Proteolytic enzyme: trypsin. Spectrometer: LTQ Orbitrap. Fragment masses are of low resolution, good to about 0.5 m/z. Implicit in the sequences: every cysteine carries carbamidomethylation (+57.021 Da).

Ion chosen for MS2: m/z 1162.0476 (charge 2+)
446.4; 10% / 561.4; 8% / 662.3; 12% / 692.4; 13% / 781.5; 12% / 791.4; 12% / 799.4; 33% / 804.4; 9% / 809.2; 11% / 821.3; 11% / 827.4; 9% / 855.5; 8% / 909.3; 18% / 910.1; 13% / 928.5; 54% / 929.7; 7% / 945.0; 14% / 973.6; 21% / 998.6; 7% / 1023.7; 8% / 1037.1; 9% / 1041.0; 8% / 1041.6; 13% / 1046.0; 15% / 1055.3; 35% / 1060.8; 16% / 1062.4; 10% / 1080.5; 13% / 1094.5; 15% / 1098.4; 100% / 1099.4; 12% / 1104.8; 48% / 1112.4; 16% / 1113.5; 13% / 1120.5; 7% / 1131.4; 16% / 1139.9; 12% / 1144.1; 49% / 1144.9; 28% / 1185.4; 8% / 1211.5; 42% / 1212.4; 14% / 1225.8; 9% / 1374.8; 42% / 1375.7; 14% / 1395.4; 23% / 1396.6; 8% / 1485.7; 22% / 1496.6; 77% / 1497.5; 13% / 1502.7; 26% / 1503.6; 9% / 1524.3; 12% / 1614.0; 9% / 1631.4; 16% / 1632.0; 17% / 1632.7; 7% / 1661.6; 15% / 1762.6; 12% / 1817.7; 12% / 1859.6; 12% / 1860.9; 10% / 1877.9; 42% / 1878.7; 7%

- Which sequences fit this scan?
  {"DVYGAWEQYLGLEHTDTTPK": "high"}

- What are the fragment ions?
  y(4) (446.4) | y(5) (561.4) | y(6) (662.3) | b(6) (692.4) | y(7) (799.4) | b(7) (821.3) | y(15)^2 (909.3) | y(8) (928.5) | y(16)^2 (945.0) | y(17)^2 (973.6) | y(9) (1041.6) | y(18)^2 (1055.3) | b(9)-H2O (1094.5) | y(10) (1098.4) | y(10) M+1 (1099.4) | y(19)^2 (1104.8) | b(9) (1112.4) | b(9) M+1 (1113.5) | y(11) (1211.5) | y(11) M+1 (1212.4) | y(12) (1374.8) | y(12) M+1 (1375.7) | b(12) (1395.4) | b(12) M+1 (1396.6) | y(13)-NH3 (1485.7) | y(13) (1502.7) | y(13) M+1 (1503.6) | b(14) (1661.6) | b(15) (1762.6) | y(15) (1817.7) | b(16)-NH3 (1860.9) | b(16) (1877.9) | b(16) M+1 (1878.7)

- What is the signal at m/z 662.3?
  The signal at m/z 662.3 corresponds to y(6), namely the last 6 residues (TDTTPK), charge 1+.